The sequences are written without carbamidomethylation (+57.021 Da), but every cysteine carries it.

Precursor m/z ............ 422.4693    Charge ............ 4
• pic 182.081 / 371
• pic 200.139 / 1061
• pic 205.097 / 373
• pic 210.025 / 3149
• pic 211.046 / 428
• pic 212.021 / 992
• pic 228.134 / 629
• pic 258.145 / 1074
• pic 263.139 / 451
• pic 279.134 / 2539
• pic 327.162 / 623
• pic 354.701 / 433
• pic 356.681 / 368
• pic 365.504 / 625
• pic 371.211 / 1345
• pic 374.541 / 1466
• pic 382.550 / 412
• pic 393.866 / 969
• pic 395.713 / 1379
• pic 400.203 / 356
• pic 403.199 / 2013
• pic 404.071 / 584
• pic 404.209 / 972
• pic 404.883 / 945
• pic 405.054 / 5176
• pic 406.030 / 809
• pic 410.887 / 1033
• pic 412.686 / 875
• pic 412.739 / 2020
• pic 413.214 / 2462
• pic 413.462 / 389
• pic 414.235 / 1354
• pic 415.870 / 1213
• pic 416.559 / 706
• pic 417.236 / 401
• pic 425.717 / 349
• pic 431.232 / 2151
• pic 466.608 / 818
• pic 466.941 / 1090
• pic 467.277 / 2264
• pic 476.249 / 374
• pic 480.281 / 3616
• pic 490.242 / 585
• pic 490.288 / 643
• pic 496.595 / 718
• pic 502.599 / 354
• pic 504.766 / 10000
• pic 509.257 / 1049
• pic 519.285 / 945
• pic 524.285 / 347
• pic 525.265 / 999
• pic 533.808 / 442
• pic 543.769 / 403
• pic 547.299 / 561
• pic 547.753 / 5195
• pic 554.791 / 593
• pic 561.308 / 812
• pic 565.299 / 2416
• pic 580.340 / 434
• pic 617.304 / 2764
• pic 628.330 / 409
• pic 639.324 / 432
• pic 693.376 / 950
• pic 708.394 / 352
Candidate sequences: {"THAGRQQAEDLGKIY": "fairly high"}
Elemental formula: C72H115N23O24
Calculated monoisotopic mass: 1685.8485 Da
Explained intensity: 18%
Cleavages seen: 5 of 14
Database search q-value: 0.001
Species: Chlamydomonas reinhardtii
Measured neutral mass: 1685.848 Da
Residues whose order the peaks leave open: T1-A8, G12-I14
Peak labels:
182.08,y1
327.16,b9(3+)
354.70,y6(2+)
365.50,b10(3+)
403.20,b11(3+)
425.72,b8(2+)
480.28,y4
490.24,b9(2+)
502.60,b14(3+)
547.75,b10(2+)
708.39,y6

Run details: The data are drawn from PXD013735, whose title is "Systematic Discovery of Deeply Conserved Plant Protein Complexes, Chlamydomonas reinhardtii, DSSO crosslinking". The sample was obtained from Chlamydomonas reinhardtii. Co-fractionation and crosslinking mass spectrometry to discover conserved protein complexes in Chlamydomonas reinhardtii. A native cell extract was separated by size exclusion chromatography. Each fraction was crosslinked with DSSO and digested with trypsin or chymotrypsin, and each digest was run twice. Conditions of this sample: run type: fraction series; strain: UTEX 90; material: whole-cell native extract; treatment: DSSO crosslinking (0.5 mM, 1 hour); extract: size exclusion chromatography fraction of native extract; fraction: SEC fraction 14. Proteins were subjected to digestion with chymotrypsin. The instrument in this experiment was Orbitrap Fusion Lumos; ions were fragmented by CID.